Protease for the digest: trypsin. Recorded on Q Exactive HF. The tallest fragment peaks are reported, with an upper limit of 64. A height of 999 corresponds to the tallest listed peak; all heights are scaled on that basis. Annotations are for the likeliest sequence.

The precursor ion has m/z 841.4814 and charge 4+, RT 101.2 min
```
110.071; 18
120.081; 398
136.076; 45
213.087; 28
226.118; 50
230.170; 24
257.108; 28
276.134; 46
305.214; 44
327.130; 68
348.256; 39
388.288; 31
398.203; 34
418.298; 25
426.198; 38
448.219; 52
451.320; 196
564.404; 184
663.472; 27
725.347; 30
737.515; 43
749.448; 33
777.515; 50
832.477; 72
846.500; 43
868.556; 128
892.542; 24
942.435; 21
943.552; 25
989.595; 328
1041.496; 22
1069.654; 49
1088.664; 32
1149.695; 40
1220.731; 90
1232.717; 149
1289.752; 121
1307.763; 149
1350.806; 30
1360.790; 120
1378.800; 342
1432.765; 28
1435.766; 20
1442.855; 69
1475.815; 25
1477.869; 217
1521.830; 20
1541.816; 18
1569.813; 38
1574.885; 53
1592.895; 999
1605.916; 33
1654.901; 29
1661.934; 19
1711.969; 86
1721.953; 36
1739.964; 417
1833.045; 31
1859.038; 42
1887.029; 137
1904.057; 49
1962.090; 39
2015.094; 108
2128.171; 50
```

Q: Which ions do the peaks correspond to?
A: y1+ +K[TMTpro] = 451.320; y2+ +L = 564.404; y3+ +V = 663.472; y4+ +N = 777.515; y5+ +D = 892.542; y6+ +P = 989.595; y7+ +V = 1088.664; b1+ +[TMTpro]-K[TMTpro] = 737.515; b2+ +M = 868.556; b5+ +PPS = 1149.695; b6+ +A = 1220.731; b7+ +S = 1307.763; b8+ +A = 1378.800; b9+ +V = 1477.869; b10+ +D = 1592.895; b11+ +F = 1739.964; b12+ +F = 1887.029; b13+ +Q = 2015.094; b14+ +L = 2128.171; b7-H2O+ = 1289.752; b8-H2O+ = 1360.790; b10-H2O+ = 1574.885; b11-H2O+ = 1721.953; a8+ = 1350.806; a11+ = 1711.969; a12+ = 1859.038; internal PD = 213.087; internal FQ = 276.134; internal PDN = 327.130; internal VPDN = 426.198; Imm-F = 120.081; intact tag = 305.214

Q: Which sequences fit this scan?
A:
  [TMTpro]-K[TMTpro]MPPSASAVDFFQLFVPDNVLK[TMTpro] | very high

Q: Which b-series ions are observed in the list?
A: b1, b2, b5, b6, b7, b8, b9, b10, b11, b12, b13 and b14.

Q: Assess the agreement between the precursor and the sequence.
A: Theoretical m/z = 841.4805, thus error = +1.0 ppm.

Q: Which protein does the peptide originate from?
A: PiggyBac transposable element derived 5 (Pgbd5, D3ZSZ4), residues 114 to 135.

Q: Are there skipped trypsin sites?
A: Yes; the enzyme missed 1, after K1.